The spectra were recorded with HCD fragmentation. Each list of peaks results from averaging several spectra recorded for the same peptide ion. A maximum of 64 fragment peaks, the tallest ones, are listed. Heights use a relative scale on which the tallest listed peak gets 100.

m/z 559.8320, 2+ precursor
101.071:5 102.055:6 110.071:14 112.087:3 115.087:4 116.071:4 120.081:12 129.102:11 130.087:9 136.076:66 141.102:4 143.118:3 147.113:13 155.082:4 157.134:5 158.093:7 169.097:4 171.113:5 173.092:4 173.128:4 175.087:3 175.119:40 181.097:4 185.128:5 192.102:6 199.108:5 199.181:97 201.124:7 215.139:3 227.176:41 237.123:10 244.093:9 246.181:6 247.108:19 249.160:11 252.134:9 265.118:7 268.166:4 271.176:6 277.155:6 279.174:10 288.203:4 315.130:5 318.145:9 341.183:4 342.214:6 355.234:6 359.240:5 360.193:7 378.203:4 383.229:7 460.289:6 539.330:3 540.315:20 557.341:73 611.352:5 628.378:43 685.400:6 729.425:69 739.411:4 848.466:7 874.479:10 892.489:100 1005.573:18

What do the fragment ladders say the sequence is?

For precursor m/z 559.8320 and charge 2+: neutral mass 1117.649 Da.

Reading the y ions from the C-terminus, with water plus a proton (19.018) as the start:
y1 175.119: +156.101 = R
y2 288.203: +113.084 = L/I
y3 359.240: +71.037 = A
y4 460.289: +101.049 = T
y5 557.341: +97.052 = P
y6 628.378: +71.037 = A
y7 729.425: +101.047 = T
y8 892.489: +163.064 = Y
y9 1005.573: +113.084 = L/I
From the final y ion to the full peptide (MH+): 113.08 = L/I

We match the spectrum to ILYTAPTAIR, calculated mass 1117.650 Da. The steps do not tell L from I, so the letters chosen there are not shown by the ladders.

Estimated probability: 99%
Peak annotations: {"175.119": "y1", "288.203": "y2", "359.240": "y3", "460.289": "y4", "557.341": "y5", "279.174": "y5^2", "628.378": "y6", "729.425": "y7", "892.489": "y8", "1005.573": "y9", "227.176": "b2", "158.093": "y1-17", "271.176": "y2-17", "342.214": "y3-17", "539.330": "y5-18", "540.315": "y5-17", "611.352": "y6-17", "874.479": "y8-18", "199.181": "a2", "141.102": "internal AP-28", "155.082": "internal TA-18", "157.134": "internal AI-28", "169.097": "internal AP", "171.113": "internal PT-28", "173.092": "internal TA", "181.097": "internal PT-18", "185.128": "internal AI", "199.108": "internal PT", "237.123": "internal YT-28", "247.108": "internal YT-18", "249.160": "internal LY-28", "265.118": "internal YT", "277.155": "internal LY", "341.183": "internal APTA", "360.193": "internal LYT-18", "378.203": "internal LYT", "383.229": "internal PTAI", "112.087": "immonium R-17", "136.076": "immonium Y"}